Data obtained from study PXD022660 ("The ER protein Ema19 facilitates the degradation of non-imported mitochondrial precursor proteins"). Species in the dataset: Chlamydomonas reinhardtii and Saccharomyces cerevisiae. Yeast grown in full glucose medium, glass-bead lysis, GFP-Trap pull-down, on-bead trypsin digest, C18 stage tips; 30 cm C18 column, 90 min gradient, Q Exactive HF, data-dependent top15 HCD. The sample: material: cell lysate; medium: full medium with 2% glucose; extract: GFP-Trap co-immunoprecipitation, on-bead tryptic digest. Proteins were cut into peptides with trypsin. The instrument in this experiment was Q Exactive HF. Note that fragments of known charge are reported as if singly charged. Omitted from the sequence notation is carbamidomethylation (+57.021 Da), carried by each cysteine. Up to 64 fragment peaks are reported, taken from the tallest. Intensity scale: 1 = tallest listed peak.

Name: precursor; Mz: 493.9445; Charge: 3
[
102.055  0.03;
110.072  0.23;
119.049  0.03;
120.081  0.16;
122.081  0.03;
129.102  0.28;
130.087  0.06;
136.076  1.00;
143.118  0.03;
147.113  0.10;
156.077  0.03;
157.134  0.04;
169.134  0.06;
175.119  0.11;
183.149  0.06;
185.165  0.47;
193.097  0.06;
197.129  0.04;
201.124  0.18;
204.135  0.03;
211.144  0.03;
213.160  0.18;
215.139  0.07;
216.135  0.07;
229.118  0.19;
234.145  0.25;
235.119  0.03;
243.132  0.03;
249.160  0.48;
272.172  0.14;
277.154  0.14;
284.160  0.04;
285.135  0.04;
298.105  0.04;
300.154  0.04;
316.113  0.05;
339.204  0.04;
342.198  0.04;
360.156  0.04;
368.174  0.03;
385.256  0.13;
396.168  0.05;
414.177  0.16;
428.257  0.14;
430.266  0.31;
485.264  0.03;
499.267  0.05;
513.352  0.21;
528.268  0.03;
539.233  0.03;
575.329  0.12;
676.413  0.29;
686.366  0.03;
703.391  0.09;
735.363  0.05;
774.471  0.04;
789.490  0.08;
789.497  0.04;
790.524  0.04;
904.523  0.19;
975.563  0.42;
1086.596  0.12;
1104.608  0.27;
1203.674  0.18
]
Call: YLVEADLYKLPR
Match probability: 99%
PTMs: none
Chemical formula: C70H110N16O19
Calculated monoisotopic mass: 1478.8133 Da
Bond coverage: 10 of 11
From protein: Metal resistance protein YCF1 (YCF1, P39109)
Protein's organism: Saccharomyces cerevisiae
Order taken from the database: Y1-L2
Interpreted peaks: 102.055 [immonium E]; 136.076 [immonium Y]; 175.119 [y1]; 183.149 [internal LP-28]; 185.165 [internal LV-28]; 201.124 [internal VE-28]; 211.144 [internal LP]; 213.160 [internal LV]; 229.118 [internal VE]; 249.160 [a2]; 272.172 [y2]; 277.154 [b2]; 298.105 [internal EAD-18]; 300.154 [internal VEA]; 316.113 [internal EAD]; 385.256 [y3]; 513.352 [y4]; 676.413 [y5]; 789.497 [y6]; 904.523 [y7]; 975.563 [y8]; 1086.596 [y9-18]; 1104.608 [y9]; 1203.674 [y10]